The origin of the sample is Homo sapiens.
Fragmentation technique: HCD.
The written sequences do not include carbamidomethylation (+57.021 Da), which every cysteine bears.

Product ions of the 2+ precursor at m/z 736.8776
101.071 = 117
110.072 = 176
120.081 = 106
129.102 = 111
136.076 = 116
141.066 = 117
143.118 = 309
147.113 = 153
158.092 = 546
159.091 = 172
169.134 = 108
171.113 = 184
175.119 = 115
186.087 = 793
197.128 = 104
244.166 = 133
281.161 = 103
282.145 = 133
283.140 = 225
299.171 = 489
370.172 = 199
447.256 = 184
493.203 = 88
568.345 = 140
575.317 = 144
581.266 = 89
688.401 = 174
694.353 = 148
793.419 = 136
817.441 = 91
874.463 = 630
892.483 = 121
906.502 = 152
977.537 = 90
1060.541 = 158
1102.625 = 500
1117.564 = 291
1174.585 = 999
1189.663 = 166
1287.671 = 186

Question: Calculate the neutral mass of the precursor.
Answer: A neutral mass of 1471.741 Da follows from (m/z − 1.00728) × 2.

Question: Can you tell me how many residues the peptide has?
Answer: 14 residues long.

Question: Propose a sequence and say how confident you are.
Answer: NALGGWGELQNSVK (confidence 99%)

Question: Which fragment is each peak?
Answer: immonium Q = 101.071, y1-H2O = 129.102, LG-CO internal = 143.118, y1 = 147.113, a2 = 158.092, immonium W = 159.091, LG internal = 171.113, b2 = 186.087, b3-H2O = 281.161, b3-NH3 = 282.145, b3 = 299.171, y4 = 447.256, y5 = 575.317, y6 = 688.401, y7 = 817.441, y8 = 874.463, y9 = 1060.541, y10 = 1117.564, y11 = 1174.585, y12 = 1287.671

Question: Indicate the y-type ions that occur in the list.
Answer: y1, y4, y5, y6, y7, y8, y9, y10, y11 and y12.

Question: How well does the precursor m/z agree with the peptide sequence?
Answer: Calculated m/z: 736.8782; error: -0.9 ppm.